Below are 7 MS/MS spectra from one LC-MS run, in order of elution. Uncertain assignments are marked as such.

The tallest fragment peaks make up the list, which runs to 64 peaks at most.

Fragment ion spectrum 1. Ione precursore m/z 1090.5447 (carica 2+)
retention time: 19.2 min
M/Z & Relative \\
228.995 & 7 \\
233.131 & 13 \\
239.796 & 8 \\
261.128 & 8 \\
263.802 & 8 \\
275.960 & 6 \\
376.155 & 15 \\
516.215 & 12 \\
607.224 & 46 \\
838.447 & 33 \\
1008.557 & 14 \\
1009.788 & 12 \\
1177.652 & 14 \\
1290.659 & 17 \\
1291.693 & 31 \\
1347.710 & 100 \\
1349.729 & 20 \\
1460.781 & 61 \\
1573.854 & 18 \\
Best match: M[Oxidation]IDC[Carbamidomethyl]AIIGGGPAGLSAGLYATR (fairly confident)
Modifications: oxidation on M1 and carbamidomethylation on C4; Bond coverage: 7 of 21; Order taken from the database: M1-I2, C4-A5, G8-A12, G13-L14, S15-R22
Peak identities: 1347.71 is y15, 1460.78 is y16, 607.22 is b5, 838.45 is y8, 1573.85 is y17, 376.16 is b3, 1008.56 is y10, 233.13 is a2, 261.13 is b2

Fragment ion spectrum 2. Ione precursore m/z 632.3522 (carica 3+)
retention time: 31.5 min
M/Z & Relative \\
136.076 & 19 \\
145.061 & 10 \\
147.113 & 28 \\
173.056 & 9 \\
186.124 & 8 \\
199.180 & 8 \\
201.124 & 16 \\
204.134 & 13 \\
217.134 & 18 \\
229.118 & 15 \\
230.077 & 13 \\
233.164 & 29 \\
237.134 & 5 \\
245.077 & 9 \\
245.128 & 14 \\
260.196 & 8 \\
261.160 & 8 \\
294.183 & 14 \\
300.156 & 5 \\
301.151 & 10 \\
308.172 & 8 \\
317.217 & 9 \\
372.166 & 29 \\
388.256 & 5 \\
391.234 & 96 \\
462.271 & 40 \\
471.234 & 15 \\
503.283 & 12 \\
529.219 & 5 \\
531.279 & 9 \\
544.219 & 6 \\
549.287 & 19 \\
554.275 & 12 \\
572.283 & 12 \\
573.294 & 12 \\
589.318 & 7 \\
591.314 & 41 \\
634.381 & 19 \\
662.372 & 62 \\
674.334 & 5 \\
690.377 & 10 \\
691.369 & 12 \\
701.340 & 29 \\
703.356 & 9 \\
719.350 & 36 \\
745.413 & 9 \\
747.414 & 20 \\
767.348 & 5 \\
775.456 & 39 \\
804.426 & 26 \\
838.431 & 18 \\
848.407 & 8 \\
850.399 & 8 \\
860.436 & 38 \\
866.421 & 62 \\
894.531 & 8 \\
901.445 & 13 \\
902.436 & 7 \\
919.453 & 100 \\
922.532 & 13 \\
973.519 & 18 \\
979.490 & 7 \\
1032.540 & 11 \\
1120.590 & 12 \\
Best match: RHAPSIIFIDEIDALGK (confident)
Modifications: none; Bond coverage: 11 of 16; Order taken from the database: R1-S5, E11-I12
Peak identities: 662.37 is b6, 775.46 is b7, 860.44 is y8, 147.11 is y1, 634.38 is a6, 549.29 is b5, 973.52 is y9, 204.13 is y2, 922.53 is b8, 1120.59 is y10, 503.28 is y5, 317.22 is y3, 531.28 is b5-H2O, 745.41 is y7, 894.53 is a8, 186.12 is y2-H2O, 388.26 is y4, 300.16 is IDA internal

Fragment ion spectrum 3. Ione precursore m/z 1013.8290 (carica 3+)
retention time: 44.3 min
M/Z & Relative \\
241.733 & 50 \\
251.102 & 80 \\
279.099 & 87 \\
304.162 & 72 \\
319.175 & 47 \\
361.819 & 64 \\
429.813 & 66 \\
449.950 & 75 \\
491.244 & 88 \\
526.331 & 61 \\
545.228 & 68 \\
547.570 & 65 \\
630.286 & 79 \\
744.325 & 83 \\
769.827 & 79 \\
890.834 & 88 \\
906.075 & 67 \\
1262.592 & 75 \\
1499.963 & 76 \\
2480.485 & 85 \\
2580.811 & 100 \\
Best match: DYLVVATTRPETLFGDSALM[Oxidation]VNPNDER (doubtful) / DYLVVATTRPETLFGDSAIM[Oxidation]VNPNDER (doubtful)
The I/L forms fit the peaks equally well.
Peak identities (top candidate): 491.24 is b4, 279.10 is b2, 744.33 is y6, 251.10 is a2, 630.29 is y5, 304.16 is y2

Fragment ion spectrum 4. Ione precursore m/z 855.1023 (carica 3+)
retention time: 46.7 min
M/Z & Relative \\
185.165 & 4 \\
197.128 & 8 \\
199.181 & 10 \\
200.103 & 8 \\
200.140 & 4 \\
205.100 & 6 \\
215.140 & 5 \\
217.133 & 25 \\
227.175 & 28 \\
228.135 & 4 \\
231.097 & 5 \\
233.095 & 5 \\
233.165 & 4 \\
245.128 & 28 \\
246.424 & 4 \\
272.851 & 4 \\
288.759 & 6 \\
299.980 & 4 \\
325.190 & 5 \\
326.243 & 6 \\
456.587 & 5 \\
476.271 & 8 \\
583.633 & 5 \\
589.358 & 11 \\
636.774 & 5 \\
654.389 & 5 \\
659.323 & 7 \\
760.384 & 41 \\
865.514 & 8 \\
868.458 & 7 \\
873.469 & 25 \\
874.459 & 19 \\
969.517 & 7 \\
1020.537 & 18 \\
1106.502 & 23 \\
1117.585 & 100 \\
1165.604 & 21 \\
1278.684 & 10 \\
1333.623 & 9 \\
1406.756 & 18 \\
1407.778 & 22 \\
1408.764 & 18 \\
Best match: KELSSAMETEINLPFITADATGPK (fairly confident)
Modifications: none; Bond coverage: 6 of 23; Order taken from the database: K1-E10, I11-N12, T17-K24
Peak identities: 1117.59 is y11, 760.38 is y8, 245.13 is PF internal, 873.47 is y9, 217.13 is PF-CO internal, 1106.50 is b10, 874.46 is y9 isotope, 1020.54 is y10, 1333.62 is b12, 197.13 is IT-H2O internal, 325.19 is NLP internal, 215.14 is IT internal, 231.10 is ET internal, 228.14 is y5-H2O++

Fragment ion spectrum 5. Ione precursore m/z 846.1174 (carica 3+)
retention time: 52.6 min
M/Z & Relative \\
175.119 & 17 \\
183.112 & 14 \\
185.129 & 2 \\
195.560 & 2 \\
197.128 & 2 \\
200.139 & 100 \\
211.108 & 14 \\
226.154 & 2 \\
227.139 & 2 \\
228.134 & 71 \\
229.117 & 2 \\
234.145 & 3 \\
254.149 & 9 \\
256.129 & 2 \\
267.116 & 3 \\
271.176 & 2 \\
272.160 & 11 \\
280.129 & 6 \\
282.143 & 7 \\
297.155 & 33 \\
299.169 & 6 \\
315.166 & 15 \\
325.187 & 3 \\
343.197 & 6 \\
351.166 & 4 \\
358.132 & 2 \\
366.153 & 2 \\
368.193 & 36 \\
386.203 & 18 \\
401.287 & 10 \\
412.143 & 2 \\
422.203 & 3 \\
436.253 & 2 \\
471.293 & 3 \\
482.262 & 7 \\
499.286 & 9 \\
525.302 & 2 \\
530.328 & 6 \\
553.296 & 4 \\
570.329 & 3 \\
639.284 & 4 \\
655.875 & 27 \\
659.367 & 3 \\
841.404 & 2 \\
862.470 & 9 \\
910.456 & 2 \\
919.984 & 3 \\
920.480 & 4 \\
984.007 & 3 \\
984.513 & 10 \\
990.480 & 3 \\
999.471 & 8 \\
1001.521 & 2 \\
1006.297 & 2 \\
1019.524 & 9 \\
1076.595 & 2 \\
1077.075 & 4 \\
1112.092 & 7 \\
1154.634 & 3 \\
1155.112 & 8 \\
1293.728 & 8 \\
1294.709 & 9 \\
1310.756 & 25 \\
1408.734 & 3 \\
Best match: NLSALAQDNALDPVIGREEEILR (confident)
Modifications: none; Bond coverage: 12 of 22; Order taken from the database: N1-L2, N9-D12, P13-E18
Peak identities: 200.14 is a2, 228.13 is b2, 368.19 is b4-H2O, 297.16 is b3-H2O, 655.88 is y11++, 1310.76 is y11, 386.20 is b4, 175.12 is y1, 315.17 is b3, 211.11 is b2-NH3, 272.16 is LSA internal, 401.29 is y3, 984.51 is y8-NH3, 1019.52 is y18++, 499.29 is b5, 862.47 is y15++, 254.15 is LSA-H2O internal, 1293.73 is y11-NH3, 1155.11 is y21++, 482.26 is b5-NH3, 299.17 is NAL internal, 530.33 is y4, 343.20 is SALA internal, 920.48 is y16++ isotope, 553.30 is b6-NH3, 471.29 is a5, 919.98 is y16++, 984.01 is y17++, 570.33 is b6, 659.37 is y5, 1408.73 is y12-NH3, 185.13 is AL internal, 271.18 is y2-NH3, 229.12 is LD internal, 197.13 is PV internal, 358.13 is QDN internal

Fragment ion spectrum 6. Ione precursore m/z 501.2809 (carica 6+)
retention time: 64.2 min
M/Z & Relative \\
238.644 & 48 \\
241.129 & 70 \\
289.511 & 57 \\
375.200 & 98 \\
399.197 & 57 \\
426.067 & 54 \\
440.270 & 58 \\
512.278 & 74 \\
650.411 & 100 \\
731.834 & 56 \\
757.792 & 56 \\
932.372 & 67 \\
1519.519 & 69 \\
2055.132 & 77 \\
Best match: IFNVVGESIDNLEPLKPSLTWPIHRK (tentative)
Peak identities: 650.41 is y5, 375.20 is b3, 440.27 is y3

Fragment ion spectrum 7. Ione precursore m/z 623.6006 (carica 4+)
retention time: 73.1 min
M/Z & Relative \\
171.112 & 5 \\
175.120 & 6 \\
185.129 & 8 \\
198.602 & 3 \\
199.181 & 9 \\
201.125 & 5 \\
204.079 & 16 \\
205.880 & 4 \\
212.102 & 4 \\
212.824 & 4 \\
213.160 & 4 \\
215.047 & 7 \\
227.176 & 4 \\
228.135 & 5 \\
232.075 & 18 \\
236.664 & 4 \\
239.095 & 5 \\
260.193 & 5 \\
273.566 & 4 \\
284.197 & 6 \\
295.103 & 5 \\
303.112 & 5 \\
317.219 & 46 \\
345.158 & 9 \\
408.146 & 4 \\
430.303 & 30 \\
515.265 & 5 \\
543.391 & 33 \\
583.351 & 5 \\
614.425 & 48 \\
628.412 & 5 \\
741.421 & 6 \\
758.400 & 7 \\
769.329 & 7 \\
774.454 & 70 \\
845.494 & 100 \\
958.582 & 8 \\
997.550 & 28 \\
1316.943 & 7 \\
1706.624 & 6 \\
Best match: RIIAETGAGQHGVATAIAC[Carbamidomethyl]ALLGLK (fairly confident)
Modifications: carbamidomethylation on C19; Bond coverage: 11 of 24; Order taken from the database: R1-E5, T6-G7, A8-Q10, H11-A16, L24-K25
Peak identities: 845.49 is y8, 774.45 is y7, 614.43 is y6, 317.22 is y3, 543.39 is y5, 430.30 is y4, 997.55 is b10, 232.08 is AC[Carbamidomethyl] internal, 204.08 is AC[Carbamidomethyl]-CO internal, 345.16 is IAC[Carbamidomethyl] internal, 199.18 is II-CO internal, 958.58 is y9, 185.13 is IA internal, 758.40 is b16-H2O++, 741.42 is b7, 284.20 is LLG internal, 303.11 is AC[Carbamidomethyl]A internal, 228.14 is GVA internal, 260.19 is y2, 583.35 is b5, 171.11 is VA internal, 227.18 is II internal

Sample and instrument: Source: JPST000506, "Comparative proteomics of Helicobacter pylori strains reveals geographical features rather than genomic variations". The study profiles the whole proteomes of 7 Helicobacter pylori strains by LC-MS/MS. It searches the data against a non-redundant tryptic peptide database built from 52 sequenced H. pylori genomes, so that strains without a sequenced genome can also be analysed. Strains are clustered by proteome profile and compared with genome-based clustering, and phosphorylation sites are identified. The sample: organism: Helicobacter pylori. The protease here was trypsin.